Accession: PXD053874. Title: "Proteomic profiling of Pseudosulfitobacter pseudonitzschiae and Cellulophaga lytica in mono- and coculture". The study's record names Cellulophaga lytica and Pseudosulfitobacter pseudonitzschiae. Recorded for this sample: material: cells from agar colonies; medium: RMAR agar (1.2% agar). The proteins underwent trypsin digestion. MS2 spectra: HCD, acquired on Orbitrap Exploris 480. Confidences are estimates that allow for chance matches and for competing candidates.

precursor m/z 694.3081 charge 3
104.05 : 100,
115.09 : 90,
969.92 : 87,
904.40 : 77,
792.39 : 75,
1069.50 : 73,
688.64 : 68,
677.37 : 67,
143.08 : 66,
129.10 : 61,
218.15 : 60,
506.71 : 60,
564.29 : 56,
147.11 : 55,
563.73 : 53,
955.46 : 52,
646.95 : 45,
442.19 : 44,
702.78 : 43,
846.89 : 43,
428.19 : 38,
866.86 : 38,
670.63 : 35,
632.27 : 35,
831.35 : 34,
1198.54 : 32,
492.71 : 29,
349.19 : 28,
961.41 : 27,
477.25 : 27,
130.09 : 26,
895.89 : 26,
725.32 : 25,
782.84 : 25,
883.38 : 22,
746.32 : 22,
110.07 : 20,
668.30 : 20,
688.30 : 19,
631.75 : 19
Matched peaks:
147.11  y1 +K
218.15  y2 +A
349.19  y3 +M
477.25  y5 +GA
677.37  y7 +LS
792.39  y8 +D
955.46  y9 +Y
1069.50  y10 +N
1198.54  y11 +E
668.30  y12(2+) +H
725.32  y13(2+) +N
782.84  y14(2+) +D
846.89  y15(2+) +K
904.40  y16(2+) +D
969.92  y17(2+) +M
646.95  y17(3+)
670.63  y18(3+) +A
143.08  b2 +AA
632.27  b6
746.32  b7 +N
883.38  b8 +H
442.19  b8(2+)
506.71  b9(2+) +E
563.73  b10(2+) +N
702.78  b12(2+) +YD
831.35  b15(2+) +LSG
866.86  b16(2+) +A
129.10  y1-H2O
130.09  y1-NH3
895.89  y16-NH3(2+)
961.41  y17-NH3(2+)
115.09  a2
688.30  precursor-H2O(3+)
688.64  precursor-NH3(3+)
104.05  immonium M
110.07  immonium H
Best candidate: AAMDKDNHENYDLSGAMAK, probability 99%
Mods: none | Formula: C85H133N25O32S2 | Monoisotopic mass: 2079.8990 Da | Error: +1.7 ppm | Matched intensity: 92% | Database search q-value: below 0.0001 | Order not shown by the fragments: L13-S14